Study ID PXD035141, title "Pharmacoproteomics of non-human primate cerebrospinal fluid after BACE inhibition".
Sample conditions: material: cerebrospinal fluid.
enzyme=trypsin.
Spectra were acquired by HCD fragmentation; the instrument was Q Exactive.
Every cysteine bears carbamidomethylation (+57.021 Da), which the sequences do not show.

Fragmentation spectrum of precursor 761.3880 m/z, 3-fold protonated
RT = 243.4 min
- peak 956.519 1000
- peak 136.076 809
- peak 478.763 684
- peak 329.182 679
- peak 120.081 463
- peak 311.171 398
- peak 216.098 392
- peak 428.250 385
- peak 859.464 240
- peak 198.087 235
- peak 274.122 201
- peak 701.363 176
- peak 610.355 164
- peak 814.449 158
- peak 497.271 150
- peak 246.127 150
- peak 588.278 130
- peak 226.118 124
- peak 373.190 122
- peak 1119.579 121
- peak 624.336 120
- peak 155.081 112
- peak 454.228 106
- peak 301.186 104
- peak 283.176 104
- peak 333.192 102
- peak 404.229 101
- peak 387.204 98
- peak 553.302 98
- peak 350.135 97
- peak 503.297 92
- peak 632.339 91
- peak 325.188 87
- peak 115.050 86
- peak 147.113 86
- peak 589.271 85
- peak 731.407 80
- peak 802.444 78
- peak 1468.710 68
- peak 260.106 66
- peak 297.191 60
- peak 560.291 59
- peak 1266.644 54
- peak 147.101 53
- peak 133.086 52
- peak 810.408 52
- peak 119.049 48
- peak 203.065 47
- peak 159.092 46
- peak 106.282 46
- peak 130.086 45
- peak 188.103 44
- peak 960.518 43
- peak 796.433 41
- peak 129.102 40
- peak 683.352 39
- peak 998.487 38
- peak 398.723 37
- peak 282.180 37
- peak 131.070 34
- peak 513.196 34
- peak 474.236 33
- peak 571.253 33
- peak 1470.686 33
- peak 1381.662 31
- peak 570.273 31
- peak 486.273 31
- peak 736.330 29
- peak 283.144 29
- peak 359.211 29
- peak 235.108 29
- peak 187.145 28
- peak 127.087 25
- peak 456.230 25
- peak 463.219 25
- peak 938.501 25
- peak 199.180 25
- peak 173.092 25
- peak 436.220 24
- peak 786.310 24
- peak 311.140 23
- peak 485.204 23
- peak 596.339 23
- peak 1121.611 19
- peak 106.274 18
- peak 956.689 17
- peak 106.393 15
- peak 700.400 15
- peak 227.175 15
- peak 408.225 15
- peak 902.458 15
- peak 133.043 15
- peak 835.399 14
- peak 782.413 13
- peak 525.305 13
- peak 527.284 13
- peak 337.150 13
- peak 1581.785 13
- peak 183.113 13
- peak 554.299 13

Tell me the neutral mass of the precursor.
2281.142 Da, calculated as (m/z − 1.00728) × 3.

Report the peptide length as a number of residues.
20 amino acid residues.

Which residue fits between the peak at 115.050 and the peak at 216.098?
Difference 101.048, in line with threonine (T) (residue mass 101.048).

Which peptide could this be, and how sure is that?
(carb)-ATLVCLISDFYPGAVEVAWK, probability 0.90

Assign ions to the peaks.
m/z 115.050: b1
m/z 120.081: F immonium
m/z 127.087: int. PG-CO
m/z 129.102: y1-H2O
m/z 130.086: y1-NH3
m/z 133.043: C(cam) immonium
m/z 136.076: Y immonium
m/z 147.113: y1
m/z 155.081: int. PG
m/z 159.092: W immonium
m/z 188.103: a2
m/z 198.087: b2-H2O
m/z 199.180: int. LI-CO
m/z 203.065: int. SD
m/z 216.098: b2
m/z 226.118: int. PGA
m/z 227.175: int. LI
m/z 246.127: int. CL-CO
m/z 260.106: int. VC
m/z 274.122: int. CL
m/z 283.144: int. FY-CO
m/z 301.186: a3
m/z 311.140: int. FY
m/z 311.171: b3-H2O
m/z 325.188: int. PGAV
m/z 329.182: b3
m/z 333.192: y2
m/z 350.135: int. SDF
m/z 373.190: int. LVC
m/z 387.204: y3-NH3
m/z 404.229: y3
m/z 428.250: b4
m/z 454.228: int. PGAVE
m/z 463.219: int. ISDF
m/z 474.236: int. TLVC
m/z 478.763: y9(2+)
m/z 486.273: y4-NH3
m/z 503.297: y4
m/z 513.196: int. SDFY
m/z 560.291: y10(2+)
m/z 570.273: b5-H2O
m/z 588.278: b5
m/z 632.339: y5
m/z 683.352: b6-H2O
m/z 701.363: b6
m/z 731.407: y6
m/z 796.433: b7-H2O
m/z 802.444: y7
m/z 814.449: b7
m/z 859.464: y8
m/z 938.501: y9-H2O
m/z 956.519: y9
m/z 998.487: b9-H2O
m/z 1119.579: y10
m/z 1266.644: y11
m/z 1468.710: y13
m/z 1581.785: y14

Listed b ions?
b1, b2, b3, b4, b5, b6 and b7.